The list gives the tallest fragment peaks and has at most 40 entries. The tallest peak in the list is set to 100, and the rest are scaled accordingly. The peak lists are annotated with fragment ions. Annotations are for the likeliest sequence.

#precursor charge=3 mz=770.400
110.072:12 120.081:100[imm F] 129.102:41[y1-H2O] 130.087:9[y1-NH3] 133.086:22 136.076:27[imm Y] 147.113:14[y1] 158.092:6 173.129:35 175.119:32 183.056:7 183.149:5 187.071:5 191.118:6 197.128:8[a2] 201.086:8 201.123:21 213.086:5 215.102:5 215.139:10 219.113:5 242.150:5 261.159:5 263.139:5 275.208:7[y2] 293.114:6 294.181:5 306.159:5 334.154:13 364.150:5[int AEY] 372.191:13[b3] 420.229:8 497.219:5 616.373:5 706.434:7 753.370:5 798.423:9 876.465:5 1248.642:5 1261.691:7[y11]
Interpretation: [Gln->pyro-Glu]-QIFAEYEALTGKDIEETIKK 60%

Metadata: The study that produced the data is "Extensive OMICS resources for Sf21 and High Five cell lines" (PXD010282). Species listed for the study: Spodoptera frugiperda and Trichoplusia ni. The sample: strain: Sf21; material: cells; extract: tryptic peptides, high pH reversed-phase prefractionated; method: MaxQuant Andromeda peak list, HCD FTMS. Enzyme used for proteolysis: trypsin. Fragment m/z values are singly charged equivalents where a charge could be assigned, and as recorded otherwise.